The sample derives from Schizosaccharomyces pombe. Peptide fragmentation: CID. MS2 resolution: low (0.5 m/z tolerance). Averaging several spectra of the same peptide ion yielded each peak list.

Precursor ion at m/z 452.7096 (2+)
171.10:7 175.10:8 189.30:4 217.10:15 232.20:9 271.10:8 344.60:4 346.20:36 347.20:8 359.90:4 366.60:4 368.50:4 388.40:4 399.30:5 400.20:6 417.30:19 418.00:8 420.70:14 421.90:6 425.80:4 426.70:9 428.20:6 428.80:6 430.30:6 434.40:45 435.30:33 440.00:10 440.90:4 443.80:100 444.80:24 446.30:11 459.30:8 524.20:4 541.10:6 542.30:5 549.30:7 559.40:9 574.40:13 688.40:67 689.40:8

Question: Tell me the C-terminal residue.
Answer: Residue: arginine (R).

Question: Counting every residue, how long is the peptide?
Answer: 8 residues in total.

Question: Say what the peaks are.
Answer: 175.10: y1; 217.10: b2; 232.20: y2; 346.20: y3; 428.20: b4-18; 443.80: prec-18^2; 446.30: b4; 459.30: y4; 559.40: b5; 574.40: y5; 688.40: y6; 689.40: y6+i

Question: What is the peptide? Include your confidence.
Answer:
1. TDNDINGR: 99%

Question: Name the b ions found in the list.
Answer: b2, b4 and b5.

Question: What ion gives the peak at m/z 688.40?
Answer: It is y6 at m/z 688.40: the last 6 residues (NDINGR), charge 1+.